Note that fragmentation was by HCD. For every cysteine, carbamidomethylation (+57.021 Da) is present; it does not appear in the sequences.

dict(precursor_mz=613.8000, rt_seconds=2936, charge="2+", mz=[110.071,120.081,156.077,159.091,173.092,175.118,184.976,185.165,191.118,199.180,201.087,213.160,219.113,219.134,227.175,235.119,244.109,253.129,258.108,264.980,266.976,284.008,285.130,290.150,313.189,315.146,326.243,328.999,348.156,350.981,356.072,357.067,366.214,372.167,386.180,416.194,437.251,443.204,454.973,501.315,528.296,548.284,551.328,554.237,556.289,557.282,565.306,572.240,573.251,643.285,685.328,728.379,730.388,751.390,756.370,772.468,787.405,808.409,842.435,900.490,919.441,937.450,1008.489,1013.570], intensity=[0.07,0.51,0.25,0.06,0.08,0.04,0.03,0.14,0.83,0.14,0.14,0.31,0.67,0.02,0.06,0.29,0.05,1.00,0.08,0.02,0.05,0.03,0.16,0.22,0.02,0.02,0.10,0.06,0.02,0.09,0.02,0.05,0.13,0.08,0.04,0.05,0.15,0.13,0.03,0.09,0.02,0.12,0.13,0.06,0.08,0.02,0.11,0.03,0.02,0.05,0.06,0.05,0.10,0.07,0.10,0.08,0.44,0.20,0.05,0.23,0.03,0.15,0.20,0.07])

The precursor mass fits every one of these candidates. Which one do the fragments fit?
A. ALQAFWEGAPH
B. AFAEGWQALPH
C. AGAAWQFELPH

B. How many b and y ions match? 3 for A, 11 for B and 3 for C.

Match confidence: high
Marked peaks: 110.071 -> H immonium, 120.081 -> F immonium, 156.077 -> y(1), 159.091 -> W immonium, 173.092 -> internal AE-CO, 191.118 -> a(2), 201.087 -> internal AE, 219.113 -> b(2), 235.119 -> y(2)-H2O, 244.109 -> internal GW, 253.129 -> y(2), 258.108 -> internal AEG, 290.150 -> b(3), 313.189 -> internal QAL, 315.146 -> internal WQ, 348.156 -> internal FAE, 366.214 -> y(3), 372.167 -> internal GWQ, 386.180 -> internal WQA, 437.251 -> y(4), 443.204 -> internal GWQA, 548.284 -> y(5)-NH3, 565.306 -> y(5), 751.390 -> y(6), 808.409 -> y(7), 919.441 -> y(8)-H2O, 937.450 -> y(8), 1008.489 -> y(9)